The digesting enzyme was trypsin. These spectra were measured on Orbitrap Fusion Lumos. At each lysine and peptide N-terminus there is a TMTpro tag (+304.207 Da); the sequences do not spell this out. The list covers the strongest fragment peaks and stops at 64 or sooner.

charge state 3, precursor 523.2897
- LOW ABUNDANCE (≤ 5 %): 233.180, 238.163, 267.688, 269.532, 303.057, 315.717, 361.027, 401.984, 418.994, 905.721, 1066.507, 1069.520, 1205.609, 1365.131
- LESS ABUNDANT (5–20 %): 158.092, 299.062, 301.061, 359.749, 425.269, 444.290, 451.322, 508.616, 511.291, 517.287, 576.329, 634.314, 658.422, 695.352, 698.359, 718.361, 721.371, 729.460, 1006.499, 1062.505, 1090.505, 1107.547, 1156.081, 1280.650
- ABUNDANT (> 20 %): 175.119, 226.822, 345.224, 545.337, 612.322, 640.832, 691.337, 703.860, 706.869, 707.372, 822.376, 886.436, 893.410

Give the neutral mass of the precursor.
The neutral mass is 1566.847 Da, from (m/z − 1.00728) × 3.

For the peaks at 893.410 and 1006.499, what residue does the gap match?
The gap equals 113.089 and corresponds to leucine or isoleucine (L/I), which has a residue mass of 113.084.

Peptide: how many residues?
It has 12 residues.

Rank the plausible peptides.
RTIAMGSSDGLR
Match confidence: 99%

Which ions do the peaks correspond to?
175.119 y1
345.224 y3
634.314 y6
691.337 y7
822.376 y8
893.410 y9
1006.499 y10
1107.547 y11
511.291 b7(2+)
612.322 b9(2+)
1280.650 b10
640.832 b10(2+)
158.092 y1-NH3
545.337 b2-NH3
658.422 b3-NH3
729.460 b4-NH3
517.287 precursor-H2O(3+)